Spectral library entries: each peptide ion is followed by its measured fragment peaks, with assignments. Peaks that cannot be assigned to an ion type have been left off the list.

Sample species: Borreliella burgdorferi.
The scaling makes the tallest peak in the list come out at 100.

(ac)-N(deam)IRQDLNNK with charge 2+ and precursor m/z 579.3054
84.081 22% imm(K-NH3),
86.097 17% imm(L/I),
87.055 12% imm(N),
129.102 58% y1-H2O,
130.086 15% y1-NH3,
147.113 26% y1,
244.130 18% y2-NH3,
261.156 25% y2,
358.173 6% y3-NH3,
375.199 11% y3,
410.216 5% b3-NH3,
427.242 13% b3,
488.284 12% y4,
555.300 6% b4,
570.794 28% precursor-NH3 2+,
653.301 15% b5-NH3,
670.328 100% b5,
766.386 8% b6-NH3,
783.412 45% b6,
869.461 10% y7-H2O,
870.450 9% y7-NH3,
880.429 11% b7-NH3,
897.455 66% b7,
983.509 10% y8-NH3,
994.473 7% b8-NH3,
1011.498 24% b8
Confidence: 90%